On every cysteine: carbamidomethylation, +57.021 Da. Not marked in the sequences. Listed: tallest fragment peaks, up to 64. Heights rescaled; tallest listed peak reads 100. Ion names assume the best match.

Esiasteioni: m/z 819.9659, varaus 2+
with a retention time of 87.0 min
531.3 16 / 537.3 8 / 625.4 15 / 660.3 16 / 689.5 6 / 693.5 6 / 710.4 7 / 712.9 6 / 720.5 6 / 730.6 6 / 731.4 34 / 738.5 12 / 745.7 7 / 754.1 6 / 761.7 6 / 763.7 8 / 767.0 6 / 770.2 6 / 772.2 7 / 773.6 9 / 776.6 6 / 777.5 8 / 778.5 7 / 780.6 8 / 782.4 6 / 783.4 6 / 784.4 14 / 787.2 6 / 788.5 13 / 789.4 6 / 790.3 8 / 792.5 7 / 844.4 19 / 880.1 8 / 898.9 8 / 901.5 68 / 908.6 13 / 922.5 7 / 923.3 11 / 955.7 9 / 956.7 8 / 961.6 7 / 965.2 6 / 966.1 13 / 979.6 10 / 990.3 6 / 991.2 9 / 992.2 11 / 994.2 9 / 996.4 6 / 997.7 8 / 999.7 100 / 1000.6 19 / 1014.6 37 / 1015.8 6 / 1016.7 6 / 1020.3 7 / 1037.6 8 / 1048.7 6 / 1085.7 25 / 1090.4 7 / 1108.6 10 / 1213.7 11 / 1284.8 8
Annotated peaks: 901.5: y9, 1014.6: y10, 731.4: y7, 1085.7: y11, 844.4: y8, 660.3: y6, 531.3: y5, 625.4: b7, 908.6: b10, 738.5: b8, 1213.7: y12, 1108.6: b12, 979.6: b11, 777.5: b9-H2O, 537.3: b6-NH3, 1284.8: y13, 710.4: a8, 961.6: b11-H2O, 720.5: b8-H2O
Suggested sequence: IGIAAQALGIAEGALDR
Match confidence: 99%
Alternative assignments: none found
Mods: none
Calculated mass: 1637.9101 Da
Error: +4.4 ppm
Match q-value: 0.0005
Measured neutral mass: 1637.917 Da
Order not fixed by the main ion series: I1-A4, G13-R17

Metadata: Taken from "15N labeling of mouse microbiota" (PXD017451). Conditions of this sample: organism: Mus musculus gut microbiota; material: stool; treatment: 15N-labelled diet; mixture: labelled sample plus unlabelled day 0 reference. Protease: trypsin. MS2 spectra: CID, acquired on LTQ Orbitrap Elite. Low-resolution MS/MS; allow 0.5 m/z on fragment masses.